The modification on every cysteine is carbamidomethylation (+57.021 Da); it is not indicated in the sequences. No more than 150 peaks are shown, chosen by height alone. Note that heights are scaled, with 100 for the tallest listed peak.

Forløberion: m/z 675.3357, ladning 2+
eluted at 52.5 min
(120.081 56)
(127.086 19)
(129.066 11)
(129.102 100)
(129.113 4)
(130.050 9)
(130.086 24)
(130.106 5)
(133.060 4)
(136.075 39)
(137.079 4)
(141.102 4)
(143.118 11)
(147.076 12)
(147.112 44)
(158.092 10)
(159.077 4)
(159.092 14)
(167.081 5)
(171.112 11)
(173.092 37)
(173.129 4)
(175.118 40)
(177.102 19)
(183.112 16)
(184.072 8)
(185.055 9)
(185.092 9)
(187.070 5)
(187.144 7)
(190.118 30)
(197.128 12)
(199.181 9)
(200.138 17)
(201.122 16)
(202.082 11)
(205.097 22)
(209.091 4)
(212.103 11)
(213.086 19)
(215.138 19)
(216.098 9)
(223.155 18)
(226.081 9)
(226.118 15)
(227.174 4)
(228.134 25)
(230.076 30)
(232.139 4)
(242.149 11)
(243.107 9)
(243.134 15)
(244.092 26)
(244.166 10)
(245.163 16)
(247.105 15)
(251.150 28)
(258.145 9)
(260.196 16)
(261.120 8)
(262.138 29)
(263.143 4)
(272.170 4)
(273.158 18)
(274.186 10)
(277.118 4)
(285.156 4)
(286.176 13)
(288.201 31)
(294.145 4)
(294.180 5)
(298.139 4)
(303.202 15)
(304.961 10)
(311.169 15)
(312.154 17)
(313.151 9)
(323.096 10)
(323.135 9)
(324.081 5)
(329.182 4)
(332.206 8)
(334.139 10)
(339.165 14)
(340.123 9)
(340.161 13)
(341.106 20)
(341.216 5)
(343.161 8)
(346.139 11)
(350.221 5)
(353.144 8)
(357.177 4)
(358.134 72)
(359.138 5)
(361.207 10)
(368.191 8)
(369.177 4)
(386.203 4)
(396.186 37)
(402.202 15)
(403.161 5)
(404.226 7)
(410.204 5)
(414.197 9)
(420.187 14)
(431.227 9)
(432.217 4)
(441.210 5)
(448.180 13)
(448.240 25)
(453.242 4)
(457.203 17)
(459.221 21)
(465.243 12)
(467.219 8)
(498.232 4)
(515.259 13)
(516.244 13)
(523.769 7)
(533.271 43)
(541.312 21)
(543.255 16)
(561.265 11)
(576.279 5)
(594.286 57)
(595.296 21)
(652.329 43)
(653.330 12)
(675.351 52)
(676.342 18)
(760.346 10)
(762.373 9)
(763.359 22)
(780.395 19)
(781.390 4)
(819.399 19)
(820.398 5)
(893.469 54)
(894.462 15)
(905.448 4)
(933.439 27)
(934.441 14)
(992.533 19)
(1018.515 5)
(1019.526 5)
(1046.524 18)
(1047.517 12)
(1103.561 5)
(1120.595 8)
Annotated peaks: 120.081: imm. F, 129.102: y1-H2O, 130.086: y1-NH3, 147.112: y1, 202.082: a2, 230.076: b2, 262.138: y2, 263.143: y2 M+1, 340.123: b3-H2O, 341.106: b3-NH3, 341.216: int QVL, 343.161: int DQV, 358.134: b3, 359.138: b3 M+1, 361.207: y3, 420.187: int QGFS, 448.240: y4, 457.203: b4, 652.329: y6, 653.330: y6 M+1, 762.373: y7-H2O, 763.359: y7-NH3, 893.469: y8, 992.533: y9, 1103.561: y10-NH3, 1120.595: y10
Hits:
1) NDQVLQGFSVDK (0.99)
Formula: C58H92N16O21
Calculated mass: 1348.6623 Da
Intensity explained: 29%
Backbone bonds with an ion: 8 of 11
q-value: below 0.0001
Source protein: E3 ubiquitin-protein ligase UBR3 (Ubr3, Q5U430)
Protein positions: 1344-1355
Measured neutral mass: 1348.657 Da

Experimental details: Sample from Mus musculus. The sample: material: male germ cells; fraction: fraction 1. Proteins were proteolysed with trypsin. The mass spectrometer used was Q Exactive HF, with HCD as the fragmentation method.